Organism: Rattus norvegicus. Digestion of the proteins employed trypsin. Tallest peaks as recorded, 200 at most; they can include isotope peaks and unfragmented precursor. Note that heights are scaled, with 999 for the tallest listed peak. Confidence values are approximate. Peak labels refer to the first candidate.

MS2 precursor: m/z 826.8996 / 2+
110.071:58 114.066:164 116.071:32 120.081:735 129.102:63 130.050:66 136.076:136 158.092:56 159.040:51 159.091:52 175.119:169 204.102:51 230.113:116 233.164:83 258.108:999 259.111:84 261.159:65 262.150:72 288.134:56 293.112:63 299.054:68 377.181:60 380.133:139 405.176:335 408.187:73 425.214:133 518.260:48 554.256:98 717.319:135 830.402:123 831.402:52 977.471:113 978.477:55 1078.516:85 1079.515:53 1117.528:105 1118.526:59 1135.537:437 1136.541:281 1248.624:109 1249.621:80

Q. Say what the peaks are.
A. 258.11 b2 | 120.08 imm. F | 1135.54 y9 | 405.18 b3 | 1136.54 y9 13C | 175.12 y1 | 136.08 imm. Y | 717.32 y5 | 425.21 y3 | 830.40 y6 | 230.11 a2 | 977.47 y7 | 1248.62 y10 | 1117.53 y9-H2O | 554.26 y4 | 1078.52 y8 | 259.11 b2 13C | 233.16 FL-CO internal | 1249.62 y10 13C | 408.19 y3-NH3 | 262.15 y2 | 261.16 FL internal | 293.11 YE internal | 377.18 a3 | 1118.53 y9-H2O 13C | 158.09 y1-NH3 | 978.48 y7 13C | 1079.52 y8 13C | 831.40 y6 13C | 159.04 b1 | 518.26 b4

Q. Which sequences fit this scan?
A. [Carbamyl]-DVFLGTFLYEYSR, 90%

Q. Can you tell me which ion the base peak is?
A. The signal at m/z 258.108 is annotated b2: the first 2 residues (DV), charge 1+.

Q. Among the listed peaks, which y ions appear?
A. y1, y2, y3, y4, y5, y6, y7, y8, y9 and y10.

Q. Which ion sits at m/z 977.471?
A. At m/z 977.471: y7, corresponding to the last 7 residues (FLYEYSR), charge 1+.

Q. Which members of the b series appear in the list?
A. b1, b2, b3 and b4.